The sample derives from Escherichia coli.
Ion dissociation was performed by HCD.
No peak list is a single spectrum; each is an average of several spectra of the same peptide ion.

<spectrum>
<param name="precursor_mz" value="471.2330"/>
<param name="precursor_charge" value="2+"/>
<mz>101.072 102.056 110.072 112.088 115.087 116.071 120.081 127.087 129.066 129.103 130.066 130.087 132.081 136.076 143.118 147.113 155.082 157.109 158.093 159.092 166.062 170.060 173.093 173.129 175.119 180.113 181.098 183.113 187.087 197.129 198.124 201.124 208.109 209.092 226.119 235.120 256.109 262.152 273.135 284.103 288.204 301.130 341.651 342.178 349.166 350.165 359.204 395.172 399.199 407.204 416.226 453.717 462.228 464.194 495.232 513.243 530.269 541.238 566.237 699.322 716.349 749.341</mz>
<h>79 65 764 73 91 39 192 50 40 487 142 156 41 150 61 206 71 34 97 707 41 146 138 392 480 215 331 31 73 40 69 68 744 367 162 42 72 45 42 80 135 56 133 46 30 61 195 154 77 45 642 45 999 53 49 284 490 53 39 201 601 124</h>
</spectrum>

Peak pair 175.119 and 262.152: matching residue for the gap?
The step is 87.033; serine (S) has residue mass 87.032 and matches it.

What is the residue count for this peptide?
Residue count: 8.

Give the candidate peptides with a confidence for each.
QPWNGPSR [99%]

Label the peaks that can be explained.
* 101.072 = a1
* 112.088 = immonium R-NH3
* 127.087 = internal GP-CO
* 155.082 = internal GP
* 157.109 = y1-H2O
* 158.093 = y1-NH3
* 159.092 = immonium W
* 175.119 = y1
* 198.124 = a2
* 208.109 = b2-H2O
* 209.092 = b2-NH3
* 226.119 = b2
* 262.152 = y2
* 273.135 = internal WN-CO
* 301.130 = internal WN
* 342.178 = y3-NH3
* 350.165 = y6-NH3++
* 359.204 = y3
* 395.172 = b3-NH3
* 399.199 = y4-NH3
* 407.204 = y7++
* 416.226 = y4
* 462.228 = precursor-H2O++
* 513.243 = y5-NH3
* 530.269 = y5
* 566.237 = b5-NH3
* 699.322 = y6-NH3
* 716.349 = y6
* 749.341 = b7-H2O

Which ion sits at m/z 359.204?
m/z 359.204 corresponds to y3, i.e. the last 3 residues (PSR), charge 1+.

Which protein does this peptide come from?
Hexitol phosphatase B (hxpB, P77247), residues 65 to 72.

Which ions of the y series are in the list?
y1, y2, y3, y4, y5, y6 and y7.

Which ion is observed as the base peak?
Peak at m/z 462.228, assigned precursor-H2O++: the whole peptide after loss of water.